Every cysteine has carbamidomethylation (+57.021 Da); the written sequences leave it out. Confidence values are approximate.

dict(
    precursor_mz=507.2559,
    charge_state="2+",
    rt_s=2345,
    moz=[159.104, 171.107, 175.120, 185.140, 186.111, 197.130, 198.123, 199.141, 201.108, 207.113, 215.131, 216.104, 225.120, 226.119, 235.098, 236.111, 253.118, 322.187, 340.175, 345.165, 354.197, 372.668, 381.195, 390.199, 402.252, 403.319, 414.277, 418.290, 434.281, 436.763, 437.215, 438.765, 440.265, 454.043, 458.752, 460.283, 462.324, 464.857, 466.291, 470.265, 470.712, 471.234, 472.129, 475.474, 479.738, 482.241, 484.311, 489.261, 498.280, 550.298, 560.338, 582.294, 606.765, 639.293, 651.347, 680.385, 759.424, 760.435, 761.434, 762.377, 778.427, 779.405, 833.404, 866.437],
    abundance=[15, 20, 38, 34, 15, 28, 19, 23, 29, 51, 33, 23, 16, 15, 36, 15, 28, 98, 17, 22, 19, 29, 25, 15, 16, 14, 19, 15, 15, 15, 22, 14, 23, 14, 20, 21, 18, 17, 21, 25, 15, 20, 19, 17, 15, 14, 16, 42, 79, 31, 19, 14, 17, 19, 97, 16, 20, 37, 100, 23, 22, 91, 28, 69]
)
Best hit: FSQTLDFR (confidence 0.99)
Mods: none | Elemental formula: C46H68N12O14 | Calculated monoisotopic mass: 1012.4978 Da | Source protein: RNA polymerase III transcription factor (TF)IIIC subunit (TGME49_255635, S8F0G2) | Residues: 505-512 | Species: Toxoplasma gondii | Measured neutral mass: 1012.497 Da
Fragment annotation: 175.120 y1+; 207.113 a2+; 322.187 y2+; 437.215 y3+; 550.298 y4+; 651.347 y5+; 762.377 y6-NH3+; 779.405 y6+; 866.437 y7+

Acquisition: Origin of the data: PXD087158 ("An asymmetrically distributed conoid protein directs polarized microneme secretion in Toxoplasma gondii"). The sample was obtained from Toxoplasma gondii ME49. Proximity-labelling proteomics in Toxoplasma gondii to map protein neighbourhoods of the inner conoid. CF5-TurboID samples were compared with cytosolic TurboID controls, and N- and C-terminal ICAT TurboID fusions were compared with matching controls, with two to three biological replicates each. Sample details: extract: streptavidin enrichment of biotinylated proteins, in-gel tryptic digest. The sample was digested using trypsin.